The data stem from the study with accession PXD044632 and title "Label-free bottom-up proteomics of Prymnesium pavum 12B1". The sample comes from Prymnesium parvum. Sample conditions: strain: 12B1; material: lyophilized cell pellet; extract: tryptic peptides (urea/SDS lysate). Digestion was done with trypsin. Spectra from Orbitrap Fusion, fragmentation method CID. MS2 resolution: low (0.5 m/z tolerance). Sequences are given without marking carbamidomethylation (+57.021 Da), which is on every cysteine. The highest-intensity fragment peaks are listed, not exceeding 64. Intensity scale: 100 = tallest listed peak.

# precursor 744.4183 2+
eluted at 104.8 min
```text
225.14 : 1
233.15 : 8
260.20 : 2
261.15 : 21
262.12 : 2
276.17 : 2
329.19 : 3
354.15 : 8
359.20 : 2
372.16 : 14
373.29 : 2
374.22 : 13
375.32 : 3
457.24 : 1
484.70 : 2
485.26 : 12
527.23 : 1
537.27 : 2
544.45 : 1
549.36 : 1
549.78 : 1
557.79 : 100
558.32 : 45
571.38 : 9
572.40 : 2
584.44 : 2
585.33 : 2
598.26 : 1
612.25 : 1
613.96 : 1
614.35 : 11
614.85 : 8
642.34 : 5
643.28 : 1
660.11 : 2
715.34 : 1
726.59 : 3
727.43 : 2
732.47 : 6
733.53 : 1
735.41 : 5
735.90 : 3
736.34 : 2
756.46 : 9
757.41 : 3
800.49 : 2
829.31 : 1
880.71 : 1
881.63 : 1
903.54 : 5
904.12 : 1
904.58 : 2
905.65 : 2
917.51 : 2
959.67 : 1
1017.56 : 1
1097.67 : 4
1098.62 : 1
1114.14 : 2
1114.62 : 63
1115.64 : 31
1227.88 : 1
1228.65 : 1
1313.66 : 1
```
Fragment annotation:
276.17  y2
571.38  y5
642.34  y6
756.46  y7
903.54  y8
1114.62  y10
557.79  y10^2
614.35  y11^2
261.15  b2
374.22  b3
732.47  b6
917.51  b8
1097.67  y10-NH3
233.15  a2
735.41  precursor-H2O^2
572.40  y5 M+1
643.28  y6 M+1
733.53  b6 M+1
757.41  y7 M+1
1098.62  y10-NH3 M+1
1115.64  y10 M+1
Sequence: FLIPNFNAPVVTR - almost certain
Share of listed intensity explained: 67% | Backbone bonds with an ion: 7 of 12 | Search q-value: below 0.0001 | Protein match: very-long-chain (3R)-3-hydroxyacyl-CoA dehydratase (AB1Y20_007234, A0AB34IUV9) | Species: Prymnesium parvum | Neutral mass: 1486.822 Da | Residues whose order the peaks leave open: F1-L2, P4-N5, P9-V11, T12-R13